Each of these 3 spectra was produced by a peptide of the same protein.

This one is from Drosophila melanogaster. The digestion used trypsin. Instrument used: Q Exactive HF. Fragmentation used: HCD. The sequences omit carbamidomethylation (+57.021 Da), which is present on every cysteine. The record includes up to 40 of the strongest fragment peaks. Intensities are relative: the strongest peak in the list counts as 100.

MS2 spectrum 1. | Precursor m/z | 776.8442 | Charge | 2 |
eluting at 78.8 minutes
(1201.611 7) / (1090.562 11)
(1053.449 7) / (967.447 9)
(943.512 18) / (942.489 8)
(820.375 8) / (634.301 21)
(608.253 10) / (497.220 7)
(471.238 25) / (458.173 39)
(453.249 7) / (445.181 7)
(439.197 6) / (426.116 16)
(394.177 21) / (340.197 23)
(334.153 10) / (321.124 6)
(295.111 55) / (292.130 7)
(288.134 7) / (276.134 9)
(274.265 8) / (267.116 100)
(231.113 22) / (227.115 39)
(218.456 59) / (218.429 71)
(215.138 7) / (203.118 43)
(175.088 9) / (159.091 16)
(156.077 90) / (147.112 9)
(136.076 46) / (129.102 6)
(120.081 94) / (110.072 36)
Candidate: M(+15.99)FYQFWYMLAH 99%
Ions assigned: a2 = 267.116; imm(F) = 120.081; y1 = 156.077; b2 = 295.111; imm(Y) = 136.076; b3 = 458.173; y2 = 227.115; imm(H) = 110.072; y4 = 471.238; y3 = 340.197; b2-CH4SO = 231.113; b3-CH4SO = 394.177; y5 = 634.301; imm(W) = 159.091; internal FW = 334.153; internal QF = 276.134; y7 = 967.447; y6 = 820.375; internal YQ = 292.130; internal FWY = 497.220; internal FYQ = 439.197

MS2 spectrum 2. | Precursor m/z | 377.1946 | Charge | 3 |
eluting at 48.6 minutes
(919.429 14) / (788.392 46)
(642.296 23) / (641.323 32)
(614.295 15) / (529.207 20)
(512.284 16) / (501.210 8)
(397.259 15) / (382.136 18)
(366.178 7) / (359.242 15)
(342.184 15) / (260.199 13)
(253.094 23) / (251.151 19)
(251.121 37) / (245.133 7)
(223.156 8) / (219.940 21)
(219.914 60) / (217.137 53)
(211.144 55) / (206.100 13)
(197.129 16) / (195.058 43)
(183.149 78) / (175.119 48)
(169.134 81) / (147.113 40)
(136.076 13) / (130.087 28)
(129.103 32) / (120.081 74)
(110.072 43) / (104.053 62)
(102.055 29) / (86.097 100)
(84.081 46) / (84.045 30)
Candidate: PLMFEDHIK 99%
Ions assigned: imm(L/I) = 86.097; a2 = 183.149; imm(F) = 120.081; imm(M) = 104.053; b2 = 211.144; internal LM-CO = 217.137; y6 = 788.392; imm(K-NH3) = 84.081; imm(H) = 110.072; y1 = 147.113; y1-H2O = 129.103; y5 = 641.323; imm(E-H2O) = 84.045; imm(E) = 102.055; y1-NH3 = 130.087; internal DH = 253.094; internal FEDH = 529.207; internal HI = 251.151; internal EDH = 382.136; y4 = 512.284; b3 = 342.184; y3 = 397.259; y7 = 919.429; y2 = 260.199; internal HI-CO = 223.156; internal DHI = 366.178; internal LM = 245.133

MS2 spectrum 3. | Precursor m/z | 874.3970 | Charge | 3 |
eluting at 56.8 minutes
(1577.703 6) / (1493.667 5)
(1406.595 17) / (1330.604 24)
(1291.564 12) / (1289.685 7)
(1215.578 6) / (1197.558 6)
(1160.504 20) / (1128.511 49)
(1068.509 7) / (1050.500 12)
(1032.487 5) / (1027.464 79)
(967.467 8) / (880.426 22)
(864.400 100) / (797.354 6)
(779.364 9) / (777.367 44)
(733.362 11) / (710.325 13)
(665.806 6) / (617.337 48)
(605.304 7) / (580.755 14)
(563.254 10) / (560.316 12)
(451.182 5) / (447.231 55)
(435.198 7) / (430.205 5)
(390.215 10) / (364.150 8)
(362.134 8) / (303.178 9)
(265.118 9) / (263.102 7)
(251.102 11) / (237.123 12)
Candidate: VAPAHEQFSTFDYTYSCGIGSGAR 99%
Ions assigned: y9 = 864.400; y10 = 1027.464; y5 = 447.231; y11 = 1128.511; y7 = 617.337; y8 = 777.367; b12 = 1330.604; b8 = 880.426; y13 = 1406.595; internal PAHEQF = 710.325; y12 = 1291.564; internal YT-CO = 237.123; b10-H2O = 1050.500; y6 = 560.316; b7 = 733.362; internal YS = 251.102; internal PAHEQ = 563.254; internal YT = 265.118; y3 = 303.178; internal TFD = 364.150; b9 = 967.467; b6 = 605.304; internal PAHE = 435.198; internal FD = 263.102; b10 = 1068.509; b12(2+) = 665.806; b14-NH3 = 1577.703; b11 = 1215.578; b11-H2O = 1197.558; internal STFD = 451.182; y5-NH3 = 430.205; b13 = 1493.667

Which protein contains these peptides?
Larval serum protein 1 beta chain (Lsp1beta, P11996).

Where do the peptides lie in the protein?
PLMFEDHIK (49-57), MFYQFWYMLAH (445-455), VAPAHEQFSTFDYTYSCGIGSGAR (698-721).

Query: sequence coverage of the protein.
Residue count: 44 covered of 789 total (6%).